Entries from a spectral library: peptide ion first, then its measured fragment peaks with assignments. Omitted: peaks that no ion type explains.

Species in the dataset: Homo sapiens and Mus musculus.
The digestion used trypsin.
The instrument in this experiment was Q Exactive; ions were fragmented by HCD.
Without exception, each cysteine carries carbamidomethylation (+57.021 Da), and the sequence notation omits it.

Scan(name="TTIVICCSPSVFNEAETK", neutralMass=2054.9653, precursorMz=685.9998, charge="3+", mz_values=[147.11, 185.09, 203.10, 298.18, 316.19, 415.26, 528.34, 561.28, 691.32, 838.40, 937.47, 1121.55], intensity_values=[36, 51, 43, 63, 27, 62, 28, 36, 44, 100, 26, 85], annotation=["y_1", "b_2-H2O", "b_2", "b_3-H2O", "b_3", "b_4", "b_5", "y_10²⁺", "y_6", "y_7", "y_8", "y_10"])
P(correct): 99%